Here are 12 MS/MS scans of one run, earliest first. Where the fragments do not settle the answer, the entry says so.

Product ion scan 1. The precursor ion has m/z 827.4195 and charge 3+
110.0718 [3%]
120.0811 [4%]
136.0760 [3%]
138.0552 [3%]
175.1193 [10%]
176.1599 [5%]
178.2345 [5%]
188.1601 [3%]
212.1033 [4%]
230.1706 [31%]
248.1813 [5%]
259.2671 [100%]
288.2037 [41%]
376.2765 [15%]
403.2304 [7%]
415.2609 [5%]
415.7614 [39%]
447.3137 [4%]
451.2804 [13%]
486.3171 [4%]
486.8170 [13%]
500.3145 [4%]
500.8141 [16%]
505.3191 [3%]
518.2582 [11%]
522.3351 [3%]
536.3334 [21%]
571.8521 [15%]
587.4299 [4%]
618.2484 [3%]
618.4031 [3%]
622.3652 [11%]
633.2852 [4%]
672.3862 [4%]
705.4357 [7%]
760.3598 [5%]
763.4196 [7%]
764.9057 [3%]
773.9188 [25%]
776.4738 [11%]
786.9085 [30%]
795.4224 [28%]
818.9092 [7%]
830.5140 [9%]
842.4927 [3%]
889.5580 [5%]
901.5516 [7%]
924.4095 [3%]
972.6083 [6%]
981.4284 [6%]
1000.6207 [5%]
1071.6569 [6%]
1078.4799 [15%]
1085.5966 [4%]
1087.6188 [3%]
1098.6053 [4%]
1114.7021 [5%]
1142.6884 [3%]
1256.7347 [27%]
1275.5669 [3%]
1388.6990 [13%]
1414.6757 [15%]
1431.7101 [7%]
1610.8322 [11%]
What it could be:
1. (tmt)-K(tmt)QDAVAANM(ox)PGGFSNN(deam)DIR (prob. 0.85)
Peak assignments:
| m/z | ion |
|---|---|
| 120.0811 | imm. F |
| 175.1193 | y1 |
| 212.1033 | internal-PGG |
| 230.1706 | tag ion |
| 288.2037 | y2 |
| 403.2304 | y3 |
| 415.7614 | b3^2+ |
| 451.2804 | b4^2+ |
| 500.8141 | b5^2+ |
| 518.2582 | y4 |
| 536.3334 | b6^2+ |
| 571.8521 | b7^2+ |
| 587.4299 | b1 |
| 830.5140 | b3 |
| 901.5516 | b4 |
| 1000.6207 | b5 |
| 1071.6569 | b6 |
| 1114.7021 | a7 |
| 1142.6884 | b7 |
| 1256.7347 | b8 |

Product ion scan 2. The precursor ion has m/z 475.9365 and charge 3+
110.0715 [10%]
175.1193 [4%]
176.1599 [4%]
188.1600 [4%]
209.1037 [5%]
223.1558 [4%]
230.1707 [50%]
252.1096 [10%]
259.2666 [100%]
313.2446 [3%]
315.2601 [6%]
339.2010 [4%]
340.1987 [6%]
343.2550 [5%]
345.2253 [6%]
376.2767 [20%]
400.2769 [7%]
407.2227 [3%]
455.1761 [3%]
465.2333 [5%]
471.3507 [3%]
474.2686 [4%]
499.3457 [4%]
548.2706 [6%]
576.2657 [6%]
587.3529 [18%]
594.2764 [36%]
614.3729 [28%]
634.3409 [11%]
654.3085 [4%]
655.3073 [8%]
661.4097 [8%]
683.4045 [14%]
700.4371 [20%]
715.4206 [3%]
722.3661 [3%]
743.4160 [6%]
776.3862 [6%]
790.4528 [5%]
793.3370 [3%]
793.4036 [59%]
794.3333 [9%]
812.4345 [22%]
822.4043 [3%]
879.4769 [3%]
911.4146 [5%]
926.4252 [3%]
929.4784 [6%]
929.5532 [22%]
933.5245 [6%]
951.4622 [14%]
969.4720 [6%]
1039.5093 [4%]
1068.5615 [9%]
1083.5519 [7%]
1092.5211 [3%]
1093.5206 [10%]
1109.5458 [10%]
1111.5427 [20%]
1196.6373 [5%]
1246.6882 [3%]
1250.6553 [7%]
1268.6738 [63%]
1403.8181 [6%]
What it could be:
1. (tmt)-LGVDEADVK(tmt) with a sodium ion in place of a proton (+21.982 Da) (unlocalised) (prob. 0.90)
Peak assignments:
| m/z | ion |
|---|---|
| 230.1707 | tag ion |
| 315.2601 | a1 |
| 343.2550 | b1 |
| 376.2767 | y1 |
| 400.2769 | b2 |
| 471.3507 | a3 |
| 499.3457 | b3 |
| 614.3729 | b4 |
| 661.4097 | y4 |
| 812.4345 | y5 |
| 951.4622 | b7 |
| 1083.5519 | y8 |

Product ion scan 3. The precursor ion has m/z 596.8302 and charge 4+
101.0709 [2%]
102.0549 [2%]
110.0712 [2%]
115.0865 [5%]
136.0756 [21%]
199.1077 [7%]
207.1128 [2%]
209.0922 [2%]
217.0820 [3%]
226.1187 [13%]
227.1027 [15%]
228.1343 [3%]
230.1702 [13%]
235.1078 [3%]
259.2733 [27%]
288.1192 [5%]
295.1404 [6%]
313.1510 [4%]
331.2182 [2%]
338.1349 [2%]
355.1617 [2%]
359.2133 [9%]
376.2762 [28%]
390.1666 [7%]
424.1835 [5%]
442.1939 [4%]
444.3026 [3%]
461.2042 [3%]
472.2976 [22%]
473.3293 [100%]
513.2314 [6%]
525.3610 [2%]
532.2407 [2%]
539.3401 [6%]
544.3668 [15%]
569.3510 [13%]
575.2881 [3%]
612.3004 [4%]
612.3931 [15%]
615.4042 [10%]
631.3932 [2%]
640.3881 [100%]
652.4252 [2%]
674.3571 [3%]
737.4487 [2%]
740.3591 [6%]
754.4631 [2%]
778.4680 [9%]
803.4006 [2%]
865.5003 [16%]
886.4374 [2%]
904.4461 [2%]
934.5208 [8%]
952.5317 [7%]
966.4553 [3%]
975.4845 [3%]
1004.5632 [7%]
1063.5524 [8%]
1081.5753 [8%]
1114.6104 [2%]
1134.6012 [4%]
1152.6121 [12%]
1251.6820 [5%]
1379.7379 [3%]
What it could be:
1. (tmt)-ELPAPQSEAVQPEYAAPK(tmt) at M+1 (prob. 0.99)
Peak assignments:
| m/z | ion |
|---|---|
| 101.0709 | imm. Q |
| 102.0549 | imm. E |
| 136.0756 | imm. Y |
| 199.1077 | internal-PE-CO |
| 207.1128 | internal-YA-CO |
| 209.0922 | internal-PE-H2O |
| 217.0820 | internal-SE |
| 226.1187 | internal-PQ |
| 227.1027 | internal-PE |
| 228.1343 | internal-VQ |
| 230.1702 | tag ion |
| 235.1078 | internal-YA |
| 288.1192 | internal-SEA |
| 295.1404 | internal-PQS-H2O |
| 313.1510 | internal-PQS |
| 331.2182 | a1 |
| 355.1617 | internal-QPE |
| 359.2133 | b1 |
| 376.2762 | y1 |
| 390.1666 | internal-PEY |
| 442.1939 | internal-PQSE |
| 444.3026 | a2 |
| 461.2042 | internal-PEYA |
| 472.2976 | b2 |
| 473.3293 | y2 |
| 513.2314 | internal-PQSEA |
| 532.2407 | internal-PEYAA |
| 544.3668 | y3 |
| 569.3510 | b3 |
| 612.3004 | internal-PQSEAV |
| 612.3931 | a4 |
| 615.4042 | y4 |
| 640.3881 | b4 |
| 778.4680 | y5 |
| 865.5003 | b6 |
| 934.5208 | b7-H2O |
| 952.5317 | b7 |
| 1004.5632 | y7 |
| 1081.5753 | b8 |
| 1114.6104 | y8-H2O |
| 1134.6012 | b9-H2O |
| 1152.6121 | b9 |
| 1251.6820 | b10 |
| 1379.7379 | b11 |

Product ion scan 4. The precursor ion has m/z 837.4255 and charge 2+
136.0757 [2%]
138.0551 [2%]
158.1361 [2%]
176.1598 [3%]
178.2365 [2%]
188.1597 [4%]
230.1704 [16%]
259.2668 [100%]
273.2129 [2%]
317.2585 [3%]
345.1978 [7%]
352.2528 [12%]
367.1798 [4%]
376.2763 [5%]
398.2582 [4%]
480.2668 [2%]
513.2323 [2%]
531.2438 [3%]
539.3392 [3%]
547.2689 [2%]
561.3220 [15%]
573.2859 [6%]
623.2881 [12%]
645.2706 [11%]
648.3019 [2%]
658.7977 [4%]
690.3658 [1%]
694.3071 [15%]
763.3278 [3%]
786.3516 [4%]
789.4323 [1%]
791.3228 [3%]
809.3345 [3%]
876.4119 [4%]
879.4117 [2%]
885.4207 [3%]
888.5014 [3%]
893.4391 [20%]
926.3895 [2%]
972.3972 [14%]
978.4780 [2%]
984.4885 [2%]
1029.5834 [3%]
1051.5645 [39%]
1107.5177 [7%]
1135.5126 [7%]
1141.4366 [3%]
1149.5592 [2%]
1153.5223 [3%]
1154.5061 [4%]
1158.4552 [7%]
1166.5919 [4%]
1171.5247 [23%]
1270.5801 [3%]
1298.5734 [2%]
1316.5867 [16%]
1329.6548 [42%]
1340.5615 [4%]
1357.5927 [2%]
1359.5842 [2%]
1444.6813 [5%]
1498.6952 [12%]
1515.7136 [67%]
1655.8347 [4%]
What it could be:
1. (tmt)-DYDYVVEYK(tmt) + a sodium ion in place of a proton (+21.982 Da) (site open) (prob. 0.90)
Peak assignments:
| m/z | ion |
|---|---|
| 136.0757 | imm. Y |
| 230.1704 | tag ion |
| 345.1978 | b1 |
| 376.2763 | y1 |
| 480.2668 | a2 |
| 513.2323 | internal-YVVE(na) |
| 539.3392 | y2 |
| 623.2881 | b3 |
| 690.3658 | y3 |
| 786.3516 | b4 |
| 789.4323 | y4 |
| 885.4207 | b5 |
| 888.5014 | y5 |
| 984.4885 | b6 |
| 1051.5645 | y6 |
| 1107.5177 | a7 |
| 1135.5126 | b7 |
| 1149.5592 | y7-NH3 |
| 1166.5919 | y7 |
| 1270.5801 | a8 |
| 1298.5734 | b8 |
| 1329.6548 | y8 |

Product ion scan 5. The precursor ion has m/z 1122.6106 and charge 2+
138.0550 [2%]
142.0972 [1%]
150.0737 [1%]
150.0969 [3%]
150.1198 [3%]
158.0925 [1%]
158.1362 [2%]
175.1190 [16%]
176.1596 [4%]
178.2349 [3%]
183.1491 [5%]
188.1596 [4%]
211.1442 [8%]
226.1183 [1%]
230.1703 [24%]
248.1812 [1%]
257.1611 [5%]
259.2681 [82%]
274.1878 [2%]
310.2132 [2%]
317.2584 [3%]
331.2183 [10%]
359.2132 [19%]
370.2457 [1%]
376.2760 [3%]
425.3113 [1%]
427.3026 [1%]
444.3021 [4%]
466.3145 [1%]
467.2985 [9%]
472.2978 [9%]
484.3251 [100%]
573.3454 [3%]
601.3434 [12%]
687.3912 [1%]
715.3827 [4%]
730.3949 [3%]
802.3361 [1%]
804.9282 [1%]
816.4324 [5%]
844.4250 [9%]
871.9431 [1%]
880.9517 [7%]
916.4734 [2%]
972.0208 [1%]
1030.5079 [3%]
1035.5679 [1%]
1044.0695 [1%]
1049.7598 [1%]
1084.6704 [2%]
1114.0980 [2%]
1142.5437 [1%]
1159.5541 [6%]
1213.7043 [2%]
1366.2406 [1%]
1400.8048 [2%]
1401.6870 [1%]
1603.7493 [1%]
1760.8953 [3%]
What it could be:
1. (tmt)-EIENEWEQK(tmt)DPLVR at M+1 (prob. 0.99)
Peak assignments:
| m/z | ion |
|---|---|
| 158.0925 | y1-NH3 |
| 175.1190 | y1 |
| 183.1491 | internal-PL-CO |
| 211.1442 | internal-PL |
| 230.1703 | tag ion |
| 257.1611 | y2-NH3 |
| 274.1878 | y2 |
| 310.2132 | internal-PLV |
| 331.2183 | a1 |
| 359.2132 | b1 |
| 370.2457 | y3-NH3 |
| 444.3021 | a2 |
| 466.3145 | y4-H2O |
| 467.2985 | y4-NH3 |
| 472.2978 | b2 |
| 484.3251 | y4 |
| 573.3454 | a3 |
| 601.3434 | b3 |
| 687.3912 | a4 |
| 715.3827 | b4 |
| 730.3949 | internal-EQK(tmt)D |
| 816.4324 | a5 |
| 844.4250 | b5 |
| 871.9431 | b10-NH3^2+ |
| 1030.5079 | b6 |
| 1084.6704 | y7 |
| 1159.5541 | b7 |
| 1213.7043 | y8 |

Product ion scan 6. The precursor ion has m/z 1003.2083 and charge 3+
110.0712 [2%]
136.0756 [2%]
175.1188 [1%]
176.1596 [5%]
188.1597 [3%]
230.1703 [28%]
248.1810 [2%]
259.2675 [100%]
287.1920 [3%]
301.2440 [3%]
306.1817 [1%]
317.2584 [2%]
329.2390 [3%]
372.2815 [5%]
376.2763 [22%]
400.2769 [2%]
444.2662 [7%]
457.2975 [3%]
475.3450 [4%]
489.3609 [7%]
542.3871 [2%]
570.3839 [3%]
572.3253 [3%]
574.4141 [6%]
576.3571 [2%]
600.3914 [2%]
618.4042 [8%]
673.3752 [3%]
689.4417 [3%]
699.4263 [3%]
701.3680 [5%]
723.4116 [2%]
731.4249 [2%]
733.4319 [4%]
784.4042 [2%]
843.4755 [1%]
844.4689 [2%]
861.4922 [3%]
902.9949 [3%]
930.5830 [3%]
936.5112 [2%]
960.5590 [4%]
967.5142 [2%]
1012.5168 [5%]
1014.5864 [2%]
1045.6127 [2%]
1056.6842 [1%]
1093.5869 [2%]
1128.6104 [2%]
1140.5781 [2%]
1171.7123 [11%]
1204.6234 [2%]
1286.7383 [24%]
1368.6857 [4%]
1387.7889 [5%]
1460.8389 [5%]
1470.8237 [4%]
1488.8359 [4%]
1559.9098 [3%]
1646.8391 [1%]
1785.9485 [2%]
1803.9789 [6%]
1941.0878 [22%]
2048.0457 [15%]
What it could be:
1. (tmt)-GLGIEK(tmt)DDTTVTDEDVQN(deam)ELK(tmt) (prob. 0.99)
Peak assignments:
| m/z | ion |
|---|---|
| 230.1703 | tag ion |
| 287.1920 | b1 |
| 372.2815 | a2 |
| 376.2763 | y1 |
| 400.2769 | b2 |
| 457.2975 | b3 |
| 489.3609 | y2 |
| 542.3871 | a4 |
| 570.3839 | b4 |
| 600.3914 | y3-H2O |
| 618.4042 | y3 |
| 699.4263 | b5 |
| 733.4319 | y4 |
| 843.4755 | y5-H2O |
| 844.4689 | y5-NH3 |
| 861.4922 | y5 |
| 960.5590 | y6 |
| 1056.6842 | b6 |
| 1171.7123 | b7 |
| 1204.6234 | y8 |
| 1286.7383 | b8 |
| 1387.7889 | b9 |
| 1460.8389 | a10 |
| 1470.8237 | b10-H2O |
| 1488.8359 | b10 |
| 1803.9789 | b13 |
| 2048.0457 | b15 |

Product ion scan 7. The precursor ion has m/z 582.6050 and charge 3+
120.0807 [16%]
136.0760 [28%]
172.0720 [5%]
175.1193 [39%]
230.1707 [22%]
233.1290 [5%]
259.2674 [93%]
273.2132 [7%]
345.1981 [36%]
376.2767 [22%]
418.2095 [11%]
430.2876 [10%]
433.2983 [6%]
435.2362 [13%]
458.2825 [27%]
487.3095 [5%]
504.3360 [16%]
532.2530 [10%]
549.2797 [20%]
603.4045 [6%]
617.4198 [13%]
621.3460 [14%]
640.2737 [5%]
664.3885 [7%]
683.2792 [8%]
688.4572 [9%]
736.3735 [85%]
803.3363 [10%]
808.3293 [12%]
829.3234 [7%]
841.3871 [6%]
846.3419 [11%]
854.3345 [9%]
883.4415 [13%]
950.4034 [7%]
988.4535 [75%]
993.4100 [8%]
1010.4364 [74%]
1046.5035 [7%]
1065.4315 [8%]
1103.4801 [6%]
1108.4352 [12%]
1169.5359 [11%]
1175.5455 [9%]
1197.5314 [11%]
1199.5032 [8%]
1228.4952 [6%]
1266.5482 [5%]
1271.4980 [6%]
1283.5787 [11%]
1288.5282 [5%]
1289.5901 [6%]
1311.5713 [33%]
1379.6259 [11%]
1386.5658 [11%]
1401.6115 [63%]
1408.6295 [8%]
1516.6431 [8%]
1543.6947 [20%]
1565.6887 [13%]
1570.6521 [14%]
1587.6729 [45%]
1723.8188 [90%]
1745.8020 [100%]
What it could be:
1. (tmt)-DLYDFYENPYR, carrying a sodium ion in place of a proton (+21.982 Da) at an undetermined site (prob. 0.90)
Peak assignments:
| m/z | ion |
|---|---|
| 120.0807 | imm. F |
| 136.0760 | imm. Y |
| 175.1193 | y1 |
| 230.1707 | tag ion |
| 345.1981 | b1 |
| 418.2095 | y3-NH3 |
| 430.2876 | a2 |
| 435.2362 | y3 |
| 458.2825 | b2 |
| 532.2530 | y4-NH3 |
| 549.2797 | y4 |
| 621.3460 | b3 |
| 683.2792 | y5-NH3 |
| 736.3735 | b4 |
| 846.3419 | y6-NH3 |
| 883.4415 | b5 |
| 993.4100 | y7-NH3 |
| 1010.4364 | y7 |
| 1046.5035 | b6 |
| 1108.4352 | y8-NH3 |
| 1169.5359 | a7 |
| 1197.5314 | b7 |
| 1271.4980 | y9-NH3 |
| 1283.5787 | a8 |
| 1288.5282 | y9 |
| 1311.5713 | b8 |
| 1401.6115 | y10 |
| 1408.6295 | b9 |
| 1745.8020 | precursor |

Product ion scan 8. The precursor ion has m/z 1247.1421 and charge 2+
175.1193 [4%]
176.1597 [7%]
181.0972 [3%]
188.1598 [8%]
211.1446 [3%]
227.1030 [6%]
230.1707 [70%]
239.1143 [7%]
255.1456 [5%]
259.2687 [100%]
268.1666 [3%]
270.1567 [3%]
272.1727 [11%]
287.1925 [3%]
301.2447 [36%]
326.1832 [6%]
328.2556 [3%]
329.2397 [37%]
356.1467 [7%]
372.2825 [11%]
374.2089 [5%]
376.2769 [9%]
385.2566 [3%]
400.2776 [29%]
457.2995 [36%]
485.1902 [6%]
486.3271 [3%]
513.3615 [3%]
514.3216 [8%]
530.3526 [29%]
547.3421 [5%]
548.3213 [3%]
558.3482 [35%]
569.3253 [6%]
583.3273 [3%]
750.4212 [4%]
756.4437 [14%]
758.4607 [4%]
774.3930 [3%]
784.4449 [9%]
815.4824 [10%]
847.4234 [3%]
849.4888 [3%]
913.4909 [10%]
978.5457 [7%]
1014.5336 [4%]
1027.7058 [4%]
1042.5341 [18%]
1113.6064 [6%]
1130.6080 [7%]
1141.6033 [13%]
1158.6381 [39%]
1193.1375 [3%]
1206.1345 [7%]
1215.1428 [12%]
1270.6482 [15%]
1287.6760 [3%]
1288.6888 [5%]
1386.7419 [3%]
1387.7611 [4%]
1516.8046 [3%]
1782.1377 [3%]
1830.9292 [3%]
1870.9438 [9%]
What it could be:
1. (tmt)-VAGTPEEEVEPM(ox)YGPLYLPR at M+1 (prob. 0.98)
Peak assignments:
| m/z | ion |
|---|---|
| 175.1193 | y1 |
| 230.1707 | tag ion |
| 255.1456 | y2-NH3 |
| 268.1666 | internal-GPL |
| 272.1727 | y2 |
| 301.2447 | a1 |
| 329.2397 | b1 |
| 356.1467 | internal-PEE |
| 372.2825 | a2 |
| 374.2089 | internal-PLY |
| 385.2566 | y3 |
| 400.2776 | b2 |
| 457.2995 | b3 |
| 485.1902 | internal-PEEE |
| 530.3526 | a4 |
| 548.3213 | y4 |
| 558.3482 | b4 |
| 758.4607 | y6 |
| 784.4449 | b6 |
| 815.4824 | y7 |
| 913.4909 | b7 |
| 978.5457 | y8 |
| 1014.5336 | a8 |
| 1042.5341 | b8 |
| 1113.6064 | a9 |
| 1141.6033 | b9 |
| 1158.6381 | y10-CH4SO |
| 1270.6482 | b10 |
| 1287.6760 | y11-CH4SO |
| 1288.6888 | y11-CH4SO isotope |
| 1386.7419 | y12-CH4SO |
| 1870.9438 | y16-CH4SO |

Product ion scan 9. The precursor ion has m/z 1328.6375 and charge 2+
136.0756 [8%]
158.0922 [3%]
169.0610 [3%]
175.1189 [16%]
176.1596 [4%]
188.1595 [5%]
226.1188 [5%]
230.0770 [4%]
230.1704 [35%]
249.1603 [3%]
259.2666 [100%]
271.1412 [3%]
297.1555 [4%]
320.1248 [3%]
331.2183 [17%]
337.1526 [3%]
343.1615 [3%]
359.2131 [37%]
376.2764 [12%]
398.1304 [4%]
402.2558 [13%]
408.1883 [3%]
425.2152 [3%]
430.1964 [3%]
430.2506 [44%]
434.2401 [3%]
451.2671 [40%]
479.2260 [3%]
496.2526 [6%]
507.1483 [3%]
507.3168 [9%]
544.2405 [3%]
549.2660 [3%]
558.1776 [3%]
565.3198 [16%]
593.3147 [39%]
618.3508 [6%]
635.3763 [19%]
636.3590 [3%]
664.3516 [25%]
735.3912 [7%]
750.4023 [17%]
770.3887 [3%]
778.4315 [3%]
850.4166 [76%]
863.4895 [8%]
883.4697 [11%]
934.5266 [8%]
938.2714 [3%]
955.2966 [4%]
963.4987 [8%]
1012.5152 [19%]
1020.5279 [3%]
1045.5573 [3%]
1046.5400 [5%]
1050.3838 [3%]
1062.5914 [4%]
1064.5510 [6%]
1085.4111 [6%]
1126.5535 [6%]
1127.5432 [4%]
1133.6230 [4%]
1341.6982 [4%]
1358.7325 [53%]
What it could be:
1. (tmt)-EAYAADITYSTNN(deam)ELGFDYLR (prob. 0.55)
2. (tmt)-EAYAADITYSTN(deam)NELGFDYLR (prob. 0.20)
3. (tmt)-EAYAADITYSTNNELGFDYLR at M+1 (prob. 0.10)
The extra dalton could be deamidation or an isotope peak.
Peak assignments for the leading candidate:
| m/z | ion |
|---|---|
| 136.0756 | imm. Y |
| 158.0922 | y1-NH3 |
| 175.1189 | y1 |
| 230.0770 | internal-NN(deam) |
| 230.1704 | tag ion |
| 320.1248 | internal-GFD |
| 331.2183 | a1 |
| 359.2131 | b1 |
| 402.2558 | a2 |
| 430.2506 | b2 |
| 434.2401 | y3-NH3 |
| 451.2671 | y3 |
| 549.2660 | y4-NH3 |
| 565.3198 | a3 |
| 593.3147 | b3 |
| 636.3590 | a4 |
| 664.3516 | b4 |
| 735.3912 | b5 |
| 770.3887 | y6 |
| 850.4166 | b6 |
| 883.4697 | y7 |
| 963.4987 | b7 |
| 1012.5152 | y8 |
| 1046.5400 | b8-H2O |
| 1064.5510 | b8 |
| 1127.5432 | y9 |

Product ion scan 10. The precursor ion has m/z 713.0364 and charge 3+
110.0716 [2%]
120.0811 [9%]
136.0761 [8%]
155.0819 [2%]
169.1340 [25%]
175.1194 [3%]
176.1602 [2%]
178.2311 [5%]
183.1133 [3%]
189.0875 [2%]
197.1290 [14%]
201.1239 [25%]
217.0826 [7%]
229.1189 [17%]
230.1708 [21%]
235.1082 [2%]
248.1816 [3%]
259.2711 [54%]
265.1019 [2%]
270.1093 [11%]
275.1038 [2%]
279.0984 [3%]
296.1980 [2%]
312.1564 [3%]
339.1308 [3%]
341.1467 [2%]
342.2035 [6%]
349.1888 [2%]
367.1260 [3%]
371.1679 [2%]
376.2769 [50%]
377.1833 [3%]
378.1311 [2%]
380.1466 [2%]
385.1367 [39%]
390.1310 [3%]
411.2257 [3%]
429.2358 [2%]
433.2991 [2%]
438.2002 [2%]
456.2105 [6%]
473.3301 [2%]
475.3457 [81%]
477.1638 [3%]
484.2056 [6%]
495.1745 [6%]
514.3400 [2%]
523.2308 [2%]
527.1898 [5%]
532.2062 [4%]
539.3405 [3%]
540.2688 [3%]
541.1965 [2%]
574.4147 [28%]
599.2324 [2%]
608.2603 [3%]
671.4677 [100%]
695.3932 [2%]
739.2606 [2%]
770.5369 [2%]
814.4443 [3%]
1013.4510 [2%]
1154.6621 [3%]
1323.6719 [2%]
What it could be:
1. DLLSEYDFPGDDVPVVK(tmt) (prob. 0.99)
Peak assignments:
| m/z | ion |
|---|---|
| 120.0811 | imm. F |
| 136.0761 | imm. Y |
| 155.0819 | internal-PG |
| 169.1340 | internal-VP-CO |
| 189.0875 | internal-SE-CO |
| 197.1290 | internal-VP |
| 201.1239 | a2 |
| 217.0826 | internal-SE |
| 229.1189 | b2 |
| 230.1708 | tag ion |
| 270.1093 | internal-PGD |
| 279.0984 | internal-YD |
| 296.1980 | internal-VPV |
| 312.1564 | internal-DVP |
| 342.2035 | b3 |
| 376.2769 | y1 |
| 380.1466 | internal-SEY |
| 385.1367 | internal-PGDD |
| 411.2257 | b4-H2O |
| 429.2358 | b4 |
| 475.3457 | y2 |
| 484.2056 | internal-PGDDV |
| 495.1745 | internal-SEYD |
| 540.2688 | b5-H2O |
| 574.4147 | y3 |
| 671.4677 | y4 |
| 770.5369 | y5 |
| 1154.6621 | y9 |

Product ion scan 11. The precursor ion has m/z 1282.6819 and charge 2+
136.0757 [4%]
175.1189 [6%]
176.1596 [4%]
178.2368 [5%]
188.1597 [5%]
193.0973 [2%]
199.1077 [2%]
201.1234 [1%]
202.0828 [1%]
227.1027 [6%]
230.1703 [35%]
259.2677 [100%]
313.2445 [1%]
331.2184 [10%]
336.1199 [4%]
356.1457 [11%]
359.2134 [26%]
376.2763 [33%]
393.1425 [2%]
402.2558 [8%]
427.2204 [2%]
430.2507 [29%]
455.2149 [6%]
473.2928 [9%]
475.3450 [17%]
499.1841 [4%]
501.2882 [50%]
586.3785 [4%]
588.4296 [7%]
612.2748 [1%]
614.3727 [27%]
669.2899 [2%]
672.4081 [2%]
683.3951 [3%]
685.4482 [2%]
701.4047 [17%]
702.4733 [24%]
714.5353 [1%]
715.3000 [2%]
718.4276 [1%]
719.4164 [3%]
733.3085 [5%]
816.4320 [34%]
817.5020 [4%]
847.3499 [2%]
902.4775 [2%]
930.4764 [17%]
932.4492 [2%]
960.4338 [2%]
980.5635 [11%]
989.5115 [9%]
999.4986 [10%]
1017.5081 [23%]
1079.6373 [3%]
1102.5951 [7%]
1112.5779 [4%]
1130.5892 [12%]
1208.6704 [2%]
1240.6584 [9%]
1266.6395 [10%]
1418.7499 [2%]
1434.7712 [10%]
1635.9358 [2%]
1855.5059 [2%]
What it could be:
1. (tmt)-EAALSN(deam)NSIPEEVYDNLVK(tmt) (prob. 0.95)
Peak assignments:
| m/z | ion |
|---|---|
| 136.0757 | imm. Y |
| 199.1077 | internal-PE-CO |
| 201.1234 | internal-LS |
| 202.0828 | internal-NS |
| 227.1027 | internal-PE |
| 230.1703 | tag ion |
| 331.2184 | a1 |
| 356.1457 | internal-PEE |
| 359.2134 | b1 |
| 376.2763 | y1 |
| 393.1425 | internal-YDN |
| 402.2558 | a2 |
| 427.2204 | internal-SIPE |
| 430.2507 | b2 |
| 455.2149 | internal-PEEV |
| 473.2928 | a3 |
| 475.3450 | y2 |
| 501.2882 | b3 |
| 586.3785 | a4 |
| 588.4296 | y3 |
| 614.3727 | b4 |
| 683.3951 | b5-H2O |
| 685.4482 | y4-NH3 |
| 701.4047 | b5 |
| 702.4733 | y4 |
| 733.3085 | internal-PEEVYD |
| 816.4320 | b6 |
| 817.5020 | y5 |
| 902.4775 | a7 |
| 930.4764 | b7 |
| 980.5635 | y6 |
| 989.5115 | a8 |
| 999.4986 | b8-H2O |
| 1017.5081 | b8 |
| 1079.6373 | y7 |
| 1102.5951 | a9 |
| 1112.5779 | b9-H2O |
| 1130.5892 | b9 |
| 1208.6704 | y8 |
| 1434.7712 | y10 |

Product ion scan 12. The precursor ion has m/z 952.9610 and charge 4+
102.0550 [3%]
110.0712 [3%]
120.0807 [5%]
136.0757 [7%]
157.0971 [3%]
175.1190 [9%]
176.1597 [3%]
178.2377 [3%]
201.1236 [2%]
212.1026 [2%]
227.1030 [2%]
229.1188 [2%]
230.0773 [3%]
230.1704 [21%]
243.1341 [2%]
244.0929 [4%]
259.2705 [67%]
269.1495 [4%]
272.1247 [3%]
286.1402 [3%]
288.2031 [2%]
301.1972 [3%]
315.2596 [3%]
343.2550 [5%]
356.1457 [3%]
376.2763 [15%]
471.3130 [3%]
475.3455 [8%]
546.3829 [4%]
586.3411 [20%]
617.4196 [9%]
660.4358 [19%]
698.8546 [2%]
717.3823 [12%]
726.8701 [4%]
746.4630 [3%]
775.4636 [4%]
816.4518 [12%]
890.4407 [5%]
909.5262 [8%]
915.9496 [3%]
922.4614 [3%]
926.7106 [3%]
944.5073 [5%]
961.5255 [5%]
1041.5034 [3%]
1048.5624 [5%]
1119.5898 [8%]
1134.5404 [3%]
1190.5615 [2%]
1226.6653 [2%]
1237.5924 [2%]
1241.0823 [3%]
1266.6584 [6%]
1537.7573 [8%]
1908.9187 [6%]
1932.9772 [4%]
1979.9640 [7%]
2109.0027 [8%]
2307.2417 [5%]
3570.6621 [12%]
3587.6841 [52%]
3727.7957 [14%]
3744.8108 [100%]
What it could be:
1. (tmt)-LQDMVQNTIENIEEAEASM(ox)EFASGEDK(tmt)QR with a sodium ion in place of a proton (+21.982 Da); the site is not settled (prob. 0.90)
Peak assignments:
| m/z | ion |
|---|---|
| 102.0550 | imm. E |
| 120.0807 | imm. F |
| 175.1190 | y1 |
| 230.1704 | tag ion |
| 272.1247 | internal-AEA |
| 315.2596 | a1 |
| 343.2550 | b1 |
| 471.3130 | b2 |
| 586.3411 | b3 |
| 660.4358 | y3 |
| 717.3823 | b4 |
| 775.4636 | y4 |
| 816.4518 | b5 |
| 944.5073 | b6 |
| 961.5255 | y6 |
| 1048.5624 | y7 |
| 1119.5898 | y8 |
| 1266.6584 | y9 |
| 1537.7573 | b11 |
| 1908.9187 | b14 |
| 1979.9640 | b15 |
| 2109.0027 | b16 |

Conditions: Organism(s): Bacillus subtilis PY79. Experimental condition: strain: PY79; material: mature spores; extract: high pH reversed-phase peptide fraction; fraction: 2. Digestion of the proteins employed trypsin. Tandem mass spectra were obtained on Orbitrap Fusion.